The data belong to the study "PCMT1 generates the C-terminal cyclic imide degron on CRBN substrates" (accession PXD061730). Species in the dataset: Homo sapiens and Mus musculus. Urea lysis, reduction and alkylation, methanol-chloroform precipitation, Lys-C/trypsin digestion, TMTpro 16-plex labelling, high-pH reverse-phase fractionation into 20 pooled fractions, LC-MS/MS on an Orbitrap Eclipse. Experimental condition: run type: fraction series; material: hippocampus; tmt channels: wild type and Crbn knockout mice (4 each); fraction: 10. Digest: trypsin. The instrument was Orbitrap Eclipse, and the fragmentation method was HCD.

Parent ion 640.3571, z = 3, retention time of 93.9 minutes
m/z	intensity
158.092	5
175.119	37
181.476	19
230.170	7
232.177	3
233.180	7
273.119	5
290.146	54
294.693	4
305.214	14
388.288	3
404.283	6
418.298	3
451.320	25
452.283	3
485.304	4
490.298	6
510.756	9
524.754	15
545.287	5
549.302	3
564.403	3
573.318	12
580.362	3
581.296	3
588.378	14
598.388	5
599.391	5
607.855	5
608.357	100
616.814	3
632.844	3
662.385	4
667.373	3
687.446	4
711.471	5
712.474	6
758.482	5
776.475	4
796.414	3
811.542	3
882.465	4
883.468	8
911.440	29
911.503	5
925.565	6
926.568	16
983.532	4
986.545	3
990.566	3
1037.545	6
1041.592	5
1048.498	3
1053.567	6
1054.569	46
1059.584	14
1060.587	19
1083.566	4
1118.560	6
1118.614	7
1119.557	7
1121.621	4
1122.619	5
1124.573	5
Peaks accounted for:
- 451.320: y1
- 588.378: y2
- 294.693: y2²⁺
- 687.446: y3
- 758.482: y4
- 452.283: b1
- 667.373: b3
- 796.414: b4
- 911.440: b5
- 1048.498: b6
- 524.754: b6²⁺
- 581.296: b7²⁺
- 616.814: b8²⁺
- 305.214: tag ion
Top hit: (+304.21)-FTNEDHLAVHK(+304.21), secure
Modified residues: a TMTpro tag on the N-terminus and a TMTpro tag on K11
Elemental formula: C74[13C]14H137N19[15N]4O24
Calculated monoisotopic mass: 1918.0558 Da
Precursor error: -3.3 ppm
Share of listed intensity explained: 20%
Bonds covered: 9 of 10
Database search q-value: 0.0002
Neutral mass: 1918.049 Da
Order taken from the database: T2-N3